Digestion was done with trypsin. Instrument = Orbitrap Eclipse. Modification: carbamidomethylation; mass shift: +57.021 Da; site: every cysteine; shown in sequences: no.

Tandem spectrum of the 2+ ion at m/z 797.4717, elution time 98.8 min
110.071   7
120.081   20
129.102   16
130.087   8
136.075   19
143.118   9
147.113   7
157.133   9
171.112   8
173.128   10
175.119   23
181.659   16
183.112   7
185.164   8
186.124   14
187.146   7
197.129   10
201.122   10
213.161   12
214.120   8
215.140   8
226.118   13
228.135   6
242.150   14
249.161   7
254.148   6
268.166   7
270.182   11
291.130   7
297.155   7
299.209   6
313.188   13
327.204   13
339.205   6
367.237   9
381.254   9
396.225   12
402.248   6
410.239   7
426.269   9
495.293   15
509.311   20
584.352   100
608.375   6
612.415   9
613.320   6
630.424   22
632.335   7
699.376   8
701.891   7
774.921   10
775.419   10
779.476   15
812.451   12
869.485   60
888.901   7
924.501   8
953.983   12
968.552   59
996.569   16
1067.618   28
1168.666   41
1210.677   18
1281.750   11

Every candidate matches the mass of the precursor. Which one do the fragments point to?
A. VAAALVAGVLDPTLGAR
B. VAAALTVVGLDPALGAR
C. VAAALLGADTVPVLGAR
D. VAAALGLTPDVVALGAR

B
In terms of matched b and y ions, the counts are 7 for A, 13 for B, 7 for C and 7 for D.

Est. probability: 0.99
Fragment annotation:
143.118 → a2
171.112 → b2
173.128 → internal TV-CO
175.119 → y1
183.112 → internal TV-H2O
187.146 → internal LT-CO
197.129 → internal LT-H2O
201.122 → internal TV
214.120 → internal AAA
215.140 → internal LT
242.150 → b3
270.182 → internal VGL
313.188 → b4
327.204 → internal AAAL
410.239 → internal PALGA
426.269 → b5
509.311 → b6-H2O
584.352 → y6
608.375 → b7-H2O
699.376 → y7
812.451 → y8
869.485 → y9
968.552 → y10
1067.618 → y11
1168.666 → y12
1281.750 → y13